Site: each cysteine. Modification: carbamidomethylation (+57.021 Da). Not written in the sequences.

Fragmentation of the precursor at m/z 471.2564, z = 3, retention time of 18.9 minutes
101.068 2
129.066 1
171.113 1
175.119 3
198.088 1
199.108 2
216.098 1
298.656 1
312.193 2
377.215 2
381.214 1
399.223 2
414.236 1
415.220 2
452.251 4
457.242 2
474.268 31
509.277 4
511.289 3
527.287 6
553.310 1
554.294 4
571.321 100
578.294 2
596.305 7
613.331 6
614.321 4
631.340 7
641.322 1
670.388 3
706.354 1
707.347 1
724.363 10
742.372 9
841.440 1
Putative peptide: TPLSAGSQVPPTTR (99%)
Modifications: none
Formula: C60H102N18O21
Mass error: +0.5 ppm
Explained intensity: 88%
Backbone bonds with an ion: 10 of 13
Protein: Carbohydrate binding domain cbm49 protein (ACA1_245650, L8GK98)
Protein's organism: Acanthamoeba castellanii
Peak labels:
m/z 129.066: AG internal
m/z 171.113: a2
m/z 175.119: y1
m/z 198.088: SQ-H2O internal
m/z 199.108: b2
m/z 216.098: SQ internal
m/z 312.193: b3
m/z 377.215: y3
m/z 381.214: b4-H2O
m/z 399.223: b4
m/z 452.251: b5-H2O
m/z 457.242: y4-NH3
m/z 474.268: y4
m/z 509.277: b6-H2O
m/z 527.287: b6
m/z 553.310: y5-H2O
m/z 554.294: y5-NH3
m/z 571.321: y5
m/z 596.305: b7-H2O
m/z 614.321: b7
m/z 670.388: y6
m/z 724.363: b8-H2O
m/z 742.372: b8
m/z 841.440: b9

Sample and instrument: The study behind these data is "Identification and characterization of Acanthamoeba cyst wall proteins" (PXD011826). Sample species: Acanthamoeba castellanii str. Neff. Sample conditions: strain: Neff; material: purified mature cyst walls. The digestion used trypsin.